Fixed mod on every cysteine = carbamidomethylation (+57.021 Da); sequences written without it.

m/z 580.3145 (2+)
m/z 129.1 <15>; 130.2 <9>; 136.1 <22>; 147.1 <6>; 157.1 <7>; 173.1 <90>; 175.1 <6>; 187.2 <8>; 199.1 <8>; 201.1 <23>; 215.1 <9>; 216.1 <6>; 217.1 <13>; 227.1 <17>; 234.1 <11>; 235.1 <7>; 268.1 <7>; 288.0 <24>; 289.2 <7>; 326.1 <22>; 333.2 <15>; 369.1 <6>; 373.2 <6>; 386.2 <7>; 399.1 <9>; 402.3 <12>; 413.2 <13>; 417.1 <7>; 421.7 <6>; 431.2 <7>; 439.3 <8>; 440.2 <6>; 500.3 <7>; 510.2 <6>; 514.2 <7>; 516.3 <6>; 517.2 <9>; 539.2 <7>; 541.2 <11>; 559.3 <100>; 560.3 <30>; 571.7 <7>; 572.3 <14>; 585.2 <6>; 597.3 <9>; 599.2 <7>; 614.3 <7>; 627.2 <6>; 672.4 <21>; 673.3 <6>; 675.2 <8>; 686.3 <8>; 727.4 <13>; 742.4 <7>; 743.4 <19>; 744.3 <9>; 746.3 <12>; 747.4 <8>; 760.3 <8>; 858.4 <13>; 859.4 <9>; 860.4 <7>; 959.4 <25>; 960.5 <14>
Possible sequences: {"SLTDALPEVSK": "high, 99%"}
Calculated monoisotopic mass: 1158.6132 Da; Error: +1.1 ppm; Intensity explained: 53%; Backbone bonds with an ion: 8 of 10; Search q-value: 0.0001; Species: Trichodesmium erythraeum; Residues the ladder does not order: S1-L2, P7-E8
Peak annotations:
| m/z | ion |
|---|---|
| 559.3 | y5 |
| 173.1 | a2 |
| 560.3 | y5 13C |
| 959.4 | y9 |
| 201.1 | b2 |
| 672.4 | y6 |
| 743.4 | y7 |
| 129.1 | y1-H2O |
| 333.2 | y3 |
| 960.5 | y9 13C |
| 858.4 | y8 |
| 217.1 | y2-NH3 |
| 541.2 | y5-H2O |
| 234.1 | y2 |
| 859.4 | y8 13C |
| 399.1 | b4-H2O |
| 744.3 | y7 13C |
| 417.1 | b4 |
| 147.1 | y1 |
| 673.3 | y6 13C |

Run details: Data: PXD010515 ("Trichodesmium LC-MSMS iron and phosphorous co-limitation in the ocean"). Species: Trichodesmium erythraeum IMS101. The sample: strain: IMS101. enzyme=trypsin. Which instrument? Orbitrap Fusion. Fragment m/z values are accurate only to about 0.5.